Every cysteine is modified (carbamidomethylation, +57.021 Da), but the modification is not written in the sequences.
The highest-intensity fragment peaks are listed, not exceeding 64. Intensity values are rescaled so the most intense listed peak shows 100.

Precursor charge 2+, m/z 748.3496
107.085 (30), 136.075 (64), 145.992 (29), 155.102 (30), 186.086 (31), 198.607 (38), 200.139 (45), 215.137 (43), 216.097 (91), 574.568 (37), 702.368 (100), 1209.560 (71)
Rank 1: TNAGSTFDPESELK (possible)
Precursor neutral mass: 1494.685 Da
Fragment ions: 702.368 -> y6, 1209.560 -> y11, 216.097 -> b2, 186.086 -> internal-NA

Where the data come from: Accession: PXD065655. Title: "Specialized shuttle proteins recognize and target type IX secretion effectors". Sample from Flavobacterium johnsoniae. Sample details: strain: CJ1827 (streptomycin-resistant derivative of ATCC 17061); material: cell lysate; medium: Casitone Yeast Extract (CYE); extract: anti-GFP co-immunoprecipitation after DSSO cross-linking. Protease used: trypsin. The experiment used Q Exactive Plus as its mass spectrometer. Where isotope peaks gave a fragment's charge, it was converted to its singly charged m/z.